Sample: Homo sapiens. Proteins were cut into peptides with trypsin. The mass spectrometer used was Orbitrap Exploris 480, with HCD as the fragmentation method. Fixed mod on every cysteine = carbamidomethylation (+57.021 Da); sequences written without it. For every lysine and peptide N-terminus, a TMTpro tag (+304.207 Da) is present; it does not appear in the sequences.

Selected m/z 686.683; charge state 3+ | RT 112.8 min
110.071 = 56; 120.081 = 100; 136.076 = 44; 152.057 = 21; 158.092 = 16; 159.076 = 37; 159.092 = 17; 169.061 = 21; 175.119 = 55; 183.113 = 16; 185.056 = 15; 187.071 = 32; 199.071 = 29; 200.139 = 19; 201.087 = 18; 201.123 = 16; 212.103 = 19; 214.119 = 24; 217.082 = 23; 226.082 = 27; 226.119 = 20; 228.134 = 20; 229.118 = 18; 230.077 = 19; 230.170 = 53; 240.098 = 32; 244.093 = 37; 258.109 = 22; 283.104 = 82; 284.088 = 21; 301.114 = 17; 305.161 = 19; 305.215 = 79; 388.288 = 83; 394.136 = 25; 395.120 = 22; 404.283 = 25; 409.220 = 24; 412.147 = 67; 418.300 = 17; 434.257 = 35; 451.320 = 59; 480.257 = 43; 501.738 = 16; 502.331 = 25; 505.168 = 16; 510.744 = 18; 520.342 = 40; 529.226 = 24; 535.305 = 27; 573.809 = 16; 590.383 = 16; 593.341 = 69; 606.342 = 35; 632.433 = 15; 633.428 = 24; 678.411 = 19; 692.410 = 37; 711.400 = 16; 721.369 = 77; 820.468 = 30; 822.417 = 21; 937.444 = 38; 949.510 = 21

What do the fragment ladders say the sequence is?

Precursor record: m/z 686.683 | charge 3+ | neutral mass 2057.027 Da.

Beginning at water plus a proton (19.018), read the y ions from the C-terminus:
y1 175.119: +156.101 = R
y3 409.220: +234.101 = a gap (could be A + Y, or F + S, or H + P, in either order)
y4 480.257: +71.037 = A
y5 593.341: +113.084 = L/I
y6 692.410: +99.069 = V
y7 820.468: +128.058 = Q
y8 949.510: +129.042 = E
Difference between MH+ and the last y ion: 1108.52 = a gap that this step does not resolve

b ladder as read from the N-terminus, with a proton (1.007) as the base:
b1 434.257: +433.250 = E with the terminal +304.21
b2 535.305: +101.048 = T
b3 606.342: +71.037 = A
b4 721.369: +115.027 = D
b5 822.417: +101.048 = T
b6 937.444: +115.027 = D

Joining the ladders at b 937.444 and y 949.510: 172.09 = a gap (could be A + T, in either order)

From these steps alone: ETADTD[172.09 Da]EQVLA[234.101 Da]R. Mass does not tell L from I, so L stands for either.

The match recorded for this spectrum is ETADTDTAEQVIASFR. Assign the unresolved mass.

- TA: calculated 172.085, observed 172.09
- SF: calculated 234.100, observed 234.101
Whole peptide: calculated 2057.024 Da, measured 2057.027.

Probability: 99%
Peak assignments: 175.119 is y1; 409.220 is y3; 480.257 is y4; 593.341 is y5; 692.410 is y6; 820.468 is y7; 949.510 is y8; 434.257 is b1; 535.305 is b2; 606.342 is b3; 721.369 is b4; 822.417 is b5; 937.444 is b6; 158.092 is y1-NH3; 305.161 is y2-NH3; 120.081 is immonium F; 305.215 is intact tag